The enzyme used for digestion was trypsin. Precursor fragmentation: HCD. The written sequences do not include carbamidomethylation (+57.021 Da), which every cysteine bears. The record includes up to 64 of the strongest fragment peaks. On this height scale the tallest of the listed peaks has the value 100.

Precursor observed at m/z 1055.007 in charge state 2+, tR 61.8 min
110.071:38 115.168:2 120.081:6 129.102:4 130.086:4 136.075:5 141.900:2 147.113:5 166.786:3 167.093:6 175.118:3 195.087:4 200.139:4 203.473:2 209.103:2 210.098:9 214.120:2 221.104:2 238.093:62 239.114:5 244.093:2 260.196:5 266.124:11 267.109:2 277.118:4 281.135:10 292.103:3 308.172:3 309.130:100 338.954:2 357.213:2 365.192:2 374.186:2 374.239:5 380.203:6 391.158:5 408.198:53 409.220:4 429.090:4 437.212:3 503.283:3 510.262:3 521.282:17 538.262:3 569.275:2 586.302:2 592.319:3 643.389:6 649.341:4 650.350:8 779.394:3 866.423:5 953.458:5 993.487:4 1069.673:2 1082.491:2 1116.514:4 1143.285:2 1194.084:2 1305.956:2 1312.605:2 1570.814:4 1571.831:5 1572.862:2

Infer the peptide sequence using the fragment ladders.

Taking the precursor at m/z 1055.007 with its charge of 2+, we get a neutral mass of 2107.999 Da.

y fragments, read from the C-terminus, starting with one water and one proton (19.018):
y1 147.113: +128.095 = K
y2 260.196: +113.083 = L/I
y3 374.239: +114.043 = N
y4 503.283: +129.044 = E
y5 650.350: +147.067 = F
y6 779.394: +129.044 = E
y7 866.423: +87.029 = S
y8 953.458: +87.035 = S
y9 1116.514: +163.056 = Y
From the final y ion to the whole peptide (MH+): 992.49 = unidentified residues

Stepping through the b ions from the N-terminus, beginning from a proton (1.007):
b ion 238.093: +237.086 = unidentified residues
b ion 309.130: +71.037 = A
b ion 408.198: +99.068 = V
b ion 521.282: +113.084 = L/I
b ion 592.319: +71.037 = A
b ion 649.341: +57.022 = G
b ion 993.487: +344.146 = unidentified residues

These singly charged ions give only part of the sequence: <237.086>AVLAG<344.146>YSSEFENLK. Each L may be isoleucine.

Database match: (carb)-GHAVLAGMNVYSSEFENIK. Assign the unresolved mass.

(carb)-GH weighs 237.086, for the gap of 237.086.
MNV weighs 344.152, for the gap of 344.146.
Whole peptide: calculated 2108.000 Da, measured 2107.999.

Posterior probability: 99%
Assignments:
b3: 309.130
b2: 238.093
b4: 408.198
immonium H: 110.071
b5: 521.282
a3: 281.135
a2: 210.098
y5: 650.350
immonium F: 120.081
a4: 380.203
y3: 374.239
y2: 260.196
y7: 866.423
y1: 147.113
y8: 953.458
internal FEN: 391.158
immonium Y: 136.075
b7: 649.341
y9: 1116.514
y1-NH3: 130.086
y1-H2O: 129.102
internal EF: 277.118
b10: 993.487
b6: 592.319
y4: 503.283
y6: 779.394
internal HAV: 308.172
internal HA: 209.103
y3-NH3: 357.213
internal NV: 214.120
internal EN: 244.093
b13-H2O: 1312.605